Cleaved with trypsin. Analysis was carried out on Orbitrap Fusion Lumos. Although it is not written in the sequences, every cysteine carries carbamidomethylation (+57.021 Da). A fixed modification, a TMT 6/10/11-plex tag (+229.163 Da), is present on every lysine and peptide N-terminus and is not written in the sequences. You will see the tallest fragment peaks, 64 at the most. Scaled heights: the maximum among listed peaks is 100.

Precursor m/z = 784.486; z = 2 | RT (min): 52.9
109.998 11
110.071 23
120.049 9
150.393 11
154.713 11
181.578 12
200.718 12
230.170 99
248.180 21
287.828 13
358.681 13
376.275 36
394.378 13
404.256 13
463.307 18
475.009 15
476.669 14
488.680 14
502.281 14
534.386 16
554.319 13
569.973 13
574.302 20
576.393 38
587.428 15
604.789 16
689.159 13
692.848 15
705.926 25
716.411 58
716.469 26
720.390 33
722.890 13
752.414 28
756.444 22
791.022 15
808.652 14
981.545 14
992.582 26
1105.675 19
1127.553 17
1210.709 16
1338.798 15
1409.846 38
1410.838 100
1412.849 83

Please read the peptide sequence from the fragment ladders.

The precursor at m/z 784.486, charge 2+, has a neutral mass of 1566.957 Da.

Stepping through the y ions from the C-terminus, beginning from water plus a proton (19.018):
y1 376.275: +357.257 = K(+229.16)
y2 463.307: +87.032 = S
y3 576.393: +113.086 = L/I
y 981.545: +405.152 = unidentified residues
From the last y ion up to MH+: 586.42 = K(+229.16) with the terminal +229.16

b-ion ladder, read starting at the N-terminus, from a single proton (1.007):
b1 587.428: +586.421 = K(+229.16) with the terminal +229.16
b2 716.469: +129.041 = E
b4 992.582: +276.113 = maybe E + F; order not shown
b5 1105.675: +113.093 = L/I
The whole peptide (MH+ - H2O) lies 444.28 above the last b ion, matching maybe K(+229.16) + S; order not shown

These steps get as far as KE[gap 276.113]LSK, leaving the gaps open. L is written for L/I.

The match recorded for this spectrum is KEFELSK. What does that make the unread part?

FE weighs 276.111, for the gap of 276.113.
The peptide's calculated mass is 1566.959 Da.

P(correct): 98%
Assigned peaks: 376.28 (y1); 463.31 (y2); 576.39 (y3); 981.55 (y6); 587.43 (b1); 716.47 (b2); 992.58 (b4); 1105.68 (b5); 230.17 (cleaved tag)